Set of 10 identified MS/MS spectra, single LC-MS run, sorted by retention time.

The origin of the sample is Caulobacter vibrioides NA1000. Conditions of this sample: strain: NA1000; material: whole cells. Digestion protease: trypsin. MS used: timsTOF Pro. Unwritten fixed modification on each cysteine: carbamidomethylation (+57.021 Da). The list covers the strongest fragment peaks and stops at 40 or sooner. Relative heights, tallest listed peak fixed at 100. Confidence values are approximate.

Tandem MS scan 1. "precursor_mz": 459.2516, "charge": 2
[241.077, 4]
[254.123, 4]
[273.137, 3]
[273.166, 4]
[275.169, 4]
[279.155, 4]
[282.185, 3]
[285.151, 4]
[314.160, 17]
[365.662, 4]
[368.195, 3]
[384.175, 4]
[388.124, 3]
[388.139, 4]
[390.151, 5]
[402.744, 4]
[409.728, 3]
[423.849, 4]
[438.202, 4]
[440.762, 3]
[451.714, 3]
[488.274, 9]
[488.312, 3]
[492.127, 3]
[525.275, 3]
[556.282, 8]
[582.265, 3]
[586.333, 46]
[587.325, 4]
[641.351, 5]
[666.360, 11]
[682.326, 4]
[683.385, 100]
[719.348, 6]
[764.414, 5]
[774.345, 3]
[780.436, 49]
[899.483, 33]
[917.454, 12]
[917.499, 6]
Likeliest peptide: HPPPAVSGR (0.90)
Matched peaks: 285.151 is y6-17^2+, 314.160 is b3-18, 586.333 is y6, 666.360 is y7-17, 683.385 is y7, 780.436 is y8, 917.499 is parent

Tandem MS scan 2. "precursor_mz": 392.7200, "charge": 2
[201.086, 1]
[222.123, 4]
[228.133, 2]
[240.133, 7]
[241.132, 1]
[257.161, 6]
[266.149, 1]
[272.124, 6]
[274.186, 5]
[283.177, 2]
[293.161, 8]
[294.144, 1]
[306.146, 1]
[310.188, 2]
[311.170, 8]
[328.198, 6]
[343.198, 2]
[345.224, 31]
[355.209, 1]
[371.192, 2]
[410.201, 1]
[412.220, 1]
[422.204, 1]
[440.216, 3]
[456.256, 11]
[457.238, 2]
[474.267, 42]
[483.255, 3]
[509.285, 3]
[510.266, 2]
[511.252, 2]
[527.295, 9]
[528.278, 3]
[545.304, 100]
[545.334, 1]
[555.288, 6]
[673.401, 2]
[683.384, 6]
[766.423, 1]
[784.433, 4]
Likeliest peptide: (-17.03)-QKAEAVR (0.99)
Matched peaks: 201.086 is int(AE), 222.123 is b2-18, 240.133 is b2, 257.161 is y2-17, 272.124 is int(AEA), 274.186 is y2, 283.177 is a3, 293.161 is b3-18, 294.144 is b3-17, 311.170 is b3, 328.198 is y3-17, 345.224 is y3, 371.192 is int(AEAV), 412.220 is a4, 422.204 is b4-18, 440.216 is b4, 456.256 is y4-18, 457.238 is y4-17, 474.267 is y4, 483.255 is a5, 511.252 is b5, 527.295 is y5-18, 528.278 is y5-17, 545.304 is y5, 673.401 is y6, 784.433 is parent

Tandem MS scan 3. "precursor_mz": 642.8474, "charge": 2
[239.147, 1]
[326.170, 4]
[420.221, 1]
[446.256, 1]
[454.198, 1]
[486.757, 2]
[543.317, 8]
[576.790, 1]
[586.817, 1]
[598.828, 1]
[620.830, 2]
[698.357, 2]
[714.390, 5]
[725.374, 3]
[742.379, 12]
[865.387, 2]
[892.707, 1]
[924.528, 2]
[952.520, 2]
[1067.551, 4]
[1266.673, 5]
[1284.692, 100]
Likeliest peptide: VRANAETPLDAK (0.90)
Matched peaks: 239.147 is b2-17, 420.221 is b8^2+, 446.256 is y4, 543.317 is y5, 714.390 is a7, 742.379 is b7, 924.528 is a9, 952.520 is b9, 1067.551 is b10, 1284.692 is parent

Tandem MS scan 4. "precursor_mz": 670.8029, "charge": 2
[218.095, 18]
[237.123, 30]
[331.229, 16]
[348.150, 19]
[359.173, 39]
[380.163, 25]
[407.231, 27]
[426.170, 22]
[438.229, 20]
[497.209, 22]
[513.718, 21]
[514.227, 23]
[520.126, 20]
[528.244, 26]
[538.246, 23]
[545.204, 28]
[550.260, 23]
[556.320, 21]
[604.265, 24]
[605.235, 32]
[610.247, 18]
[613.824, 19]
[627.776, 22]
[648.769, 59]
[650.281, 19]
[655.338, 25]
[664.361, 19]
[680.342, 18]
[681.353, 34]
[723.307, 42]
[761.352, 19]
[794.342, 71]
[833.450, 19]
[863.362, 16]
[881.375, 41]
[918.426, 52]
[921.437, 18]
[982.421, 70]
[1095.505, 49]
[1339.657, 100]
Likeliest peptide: NMLTSAQM(+15.99)ASDR (0.90)
Matched peaks: 218.095 is a2, 359.173 is b3, 723.307 is y6, 794.342 is y7, 863.362 is y8-18, 881.375 is y8, 918.426 is y9-64, 982.421 is y9, 1095.505 is y10

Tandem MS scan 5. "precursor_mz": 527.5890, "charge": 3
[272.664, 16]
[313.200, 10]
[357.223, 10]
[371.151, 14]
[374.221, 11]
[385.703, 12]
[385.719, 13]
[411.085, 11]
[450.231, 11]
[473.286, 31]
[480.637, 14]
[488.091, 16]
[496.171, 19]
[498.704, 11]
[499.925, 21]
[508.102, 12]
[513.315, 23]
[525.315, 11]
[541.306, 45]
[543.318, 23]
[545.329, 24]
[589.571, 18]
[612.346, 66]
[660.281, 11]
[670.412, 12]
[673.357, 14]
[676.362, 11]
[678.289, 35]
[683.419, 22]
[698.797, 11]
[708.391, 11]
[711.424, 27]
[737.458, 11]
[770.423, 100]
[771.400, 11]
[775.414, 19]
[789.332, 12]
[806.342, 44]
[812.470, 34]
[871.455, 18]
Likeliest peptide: RDLGVAYQDDCIR (0.90)
Matched peaks: 357.223 is a3, 513.315 is a5, 541.306 is b5, 612.346 is b6, 660.281 is y5-18, 678.289 is y5, 775.414 is b7, 789.332 is y6-17, 806.342 is y6

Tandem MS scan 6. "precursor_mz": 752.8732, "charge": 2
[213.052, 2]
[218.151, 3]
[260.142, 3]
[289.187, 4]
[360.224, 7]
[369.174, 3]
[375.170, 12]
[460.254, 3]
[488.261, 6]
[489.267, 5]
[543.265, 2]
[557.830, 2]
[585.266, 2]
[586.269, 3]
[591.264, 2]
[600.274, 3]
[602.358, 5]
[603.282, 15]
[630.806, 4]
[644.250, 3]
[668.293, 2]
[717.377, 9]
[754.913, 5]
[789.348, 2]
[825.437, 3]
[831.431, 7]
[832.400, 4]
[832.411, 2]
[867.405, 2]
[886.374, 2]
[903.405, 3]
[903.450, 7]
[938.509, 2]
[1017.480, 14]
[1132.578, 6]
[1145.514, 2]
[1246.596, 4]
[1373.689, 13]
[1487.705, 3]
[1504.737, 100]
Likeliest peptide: MKDLNANDLEAAAK via the M+1 peak (0.90)
Matched peaks: 218.151 is y2, 260.142 is b2, 289.187 is y3, 360.224 is y4, 375.170 is b3, 488.261 is b4, 489.267 is y5, 585.266 is b5-17, 586.269 is b5-17 M+1, 602.358 is y6, 717.377 is y7, 831.431 is y8

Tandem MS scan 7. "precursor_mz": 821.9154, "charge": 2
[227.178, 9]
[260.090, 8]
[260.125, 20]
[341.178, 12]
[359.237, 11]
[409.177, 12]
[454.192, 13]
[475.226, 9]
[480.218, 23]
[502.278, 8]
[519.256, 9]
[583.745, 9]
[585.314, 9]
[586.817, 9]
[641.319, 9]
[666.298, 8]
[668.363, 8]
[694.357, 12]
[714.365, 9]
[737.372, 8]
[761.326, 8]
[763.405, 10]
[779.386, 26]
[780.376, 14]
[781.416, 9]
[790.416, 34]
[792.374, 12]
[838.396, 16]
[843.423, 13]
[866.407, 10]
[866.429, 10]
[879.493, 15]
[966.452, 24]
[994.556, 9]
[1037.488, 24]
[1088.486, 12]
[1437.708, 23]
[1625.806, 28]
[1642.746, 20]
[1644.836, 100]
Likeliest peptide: TASVDNIVEM(+15.99)HAAIR (0.90)
Matched peaks: 260.125 is b3, 341.178 is b4-18, 359.237 is y3, 585.314 is y10^2+, 714.365 is y6, 843.423 is y7

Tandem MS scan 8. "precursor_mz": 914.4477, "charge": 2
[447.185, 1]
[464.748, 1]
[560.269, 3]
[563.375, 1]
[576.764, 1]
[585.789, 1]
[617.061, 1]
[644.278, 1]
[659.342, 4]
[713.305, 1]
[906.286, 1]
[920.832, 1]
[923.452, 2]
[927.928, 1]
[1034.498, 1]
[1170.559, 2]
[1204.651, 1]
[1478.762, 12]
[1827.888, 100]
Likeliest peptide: AYDPLVHVQSDDEIAR (0.90)
Matched peaks: 447.185 is b4, 560.269 is b5, 576.764 is y10-17^2+, 659.342 is b6, 1478.762 is y13, 1827.888 is parent

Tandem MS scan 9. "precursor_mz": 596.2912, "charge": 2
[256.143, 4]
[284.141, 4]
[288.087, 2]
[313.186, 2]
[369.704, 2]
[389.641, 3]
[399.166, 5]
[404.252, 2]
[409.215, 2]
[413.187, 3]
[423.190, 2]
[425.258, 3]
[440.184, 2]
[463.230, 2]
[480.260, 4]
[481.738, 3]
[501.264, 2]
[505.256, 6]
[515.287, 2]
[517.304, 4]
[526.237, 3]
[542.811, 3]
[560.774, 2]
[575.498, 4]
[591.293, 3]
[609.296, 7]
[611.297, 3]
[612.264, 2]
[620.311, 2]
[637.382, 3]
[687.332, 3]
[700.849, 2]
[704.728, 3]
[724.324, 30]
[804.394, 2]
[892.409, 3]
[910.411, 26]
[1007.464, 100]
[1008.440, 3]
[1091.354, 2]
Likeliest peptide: AIPWDEAFSR (0.99)
Matched peaks: 256.143 is int(PW-28), 284.141 is int(PW), 399.166 is int(PWD), 409.215 is y3, 463.230 is y4-17, 480.260 is y4, 560.774 is y9^2+, 591.293 is y5-18, 609.296 is y5, 724.324 is y6, 892.409 is y7-18, 910.411 is y7, 1007.464 is y8

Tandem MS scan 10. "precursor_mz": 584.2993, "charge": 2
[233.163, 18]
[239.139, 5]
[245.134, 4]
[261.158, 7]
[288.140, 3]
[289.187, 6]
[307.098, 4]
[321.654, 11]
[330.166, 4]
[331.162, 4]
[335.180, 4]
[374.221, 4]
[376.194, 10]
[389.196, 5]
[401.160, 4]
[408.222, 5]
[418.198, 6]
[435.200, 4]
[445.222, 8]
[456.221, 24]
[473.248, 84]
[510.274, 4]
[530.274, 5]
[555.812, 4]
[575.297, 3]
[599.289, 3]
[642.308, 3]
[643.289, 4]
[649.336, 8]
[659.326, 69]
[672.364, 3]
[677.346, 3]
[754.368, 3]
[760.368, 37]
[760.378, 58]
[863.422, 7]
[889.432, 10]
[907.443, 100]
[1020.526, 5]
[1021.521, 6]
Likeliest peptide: FLFTWPNSR (0.99)
Matched peaks: 233.163 is a2, 261.158 is b2, 321.654 is y5-17^2+, 330.166 is y5^2+, 376.194 is y3, 408.222 is b3, 435.200 is int(FTW), 445.222 is y7-18^2+, 456.221 is y4-17, 473.248 is y4, 575.297 is parent-18^2+, 642.308 is y5-17, 659.326 is y5, 677.346 is b5-18, 760.378 is y6, 889.432 is b7-17, 907.443 is y7, 1020.526 is y8, 1021.521 is y8 M+1